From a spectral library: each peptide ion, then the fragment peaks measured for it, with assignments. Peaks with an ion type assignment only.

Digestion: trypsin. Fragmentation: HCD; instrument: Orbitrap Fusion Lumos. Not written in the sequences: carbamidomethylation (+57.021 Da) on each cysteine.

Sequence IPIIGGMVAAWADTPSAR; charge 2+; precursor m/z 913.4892
175.119 203 y1
183.150 628 a2
211.144 970 b2
228.135 68 int(IGG)
324.229 493 b3
359.176 62 int(IGGM)
381.250 73 int(PIIG)
409.318 84 a4
413.216 96 y4-NH3
430.242 187 y4
437.313 97 b4
531.289 761 y5
569.313 111 int(PIIGGM)
646.317 73 y6
717.355 142 y7
903.434 260 y8
974.470 312 y9
1045.507 537 y10
1144.576 303 y11
1275.619 127 y12
1332.637 263 y13
1389.660 999 y14
1502.744 609 y15
1615.827 199 y16
Assignment confidence: 99%